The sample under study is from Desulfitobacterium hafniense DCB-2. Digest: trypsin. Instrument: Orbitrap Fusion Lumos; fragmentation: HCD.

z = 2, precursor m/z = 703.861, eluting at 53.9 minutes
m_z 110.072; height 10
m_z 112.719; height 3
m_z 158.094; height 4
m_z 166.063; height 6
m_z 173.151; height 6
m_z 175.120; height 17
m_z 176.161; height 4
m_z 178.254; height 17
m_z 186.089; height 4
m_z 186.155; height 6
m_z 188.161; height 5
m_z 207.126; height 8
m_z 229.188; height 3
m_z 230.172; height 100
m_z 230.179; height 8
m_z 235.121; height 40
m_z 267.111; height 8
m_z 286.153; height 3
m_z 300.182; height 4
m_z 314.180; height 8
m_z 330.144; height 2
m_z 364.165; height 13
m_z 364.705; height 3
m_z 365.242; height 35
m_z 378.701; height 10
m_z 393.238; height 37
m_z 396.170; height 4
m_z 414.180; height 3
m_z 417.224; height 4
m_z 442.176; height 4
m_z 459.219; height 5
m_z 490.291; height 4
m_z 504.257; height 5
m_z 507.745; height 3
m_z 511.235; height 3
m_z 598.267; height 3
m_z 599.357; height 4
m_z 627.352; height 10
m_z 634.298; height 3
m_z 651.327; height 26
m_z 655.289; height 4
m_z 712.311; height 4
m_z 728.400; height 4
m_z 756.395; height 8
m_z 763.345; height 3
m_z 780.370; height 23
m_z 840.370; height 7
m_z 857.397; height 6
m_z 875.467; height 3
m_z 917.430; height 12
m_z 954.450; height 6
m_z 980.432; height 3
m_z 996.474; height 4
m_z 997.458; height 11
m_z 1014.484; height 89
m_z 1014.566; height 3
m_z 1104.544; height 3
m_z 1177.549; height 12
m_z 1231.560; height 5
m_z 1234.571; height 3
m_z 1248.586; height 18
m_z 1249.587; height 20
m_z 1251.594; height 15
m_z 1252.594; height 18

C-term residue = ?
R, arginine.

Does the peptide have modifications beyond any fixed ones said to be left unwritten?
Yes, as follows: a TMT 6/10/11-plex tag on the N-terminus.

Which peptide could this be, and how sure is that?
[TMT6plex]-YPHEFSGGQR [99%]

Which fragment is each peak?
  110.072 immonium H
  158.094 y1-NH3
  175.120 y1
  186.089 internal GQ
  207.126 internal PH-CO
  230.172 cleaved tag
  235.121 internal PH
  267.111 internal HE
  286.153 y2-NH3
  330.144 internal SGGQ
  364.165 internal PHE
  365.242 a1
  393.238 b1
  396.170 internal HEF-H2O
  414.180 internal HEF
  417.224 y4
  459.219 y8(2+)
  490.291 b2
  504.257 y5
  507.745 y9(2+)
  511.235 internal PHEF
  598.267 internal PHEFS
  599.357 a3
  627.352 b3
  634.298 y6-NH3
  651.327 y6
  655.289 internal PHEFSG
  728.400 a4
  756.395 b4
  763.345 y7-NH3
  780.370 y7
  917.430 y8
  996.474 y9-H2O
  997.458 y9-NH3
  1014.484 y9
  1104.544 b8

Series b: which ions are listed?
b1, b2, b3, b4 and b8.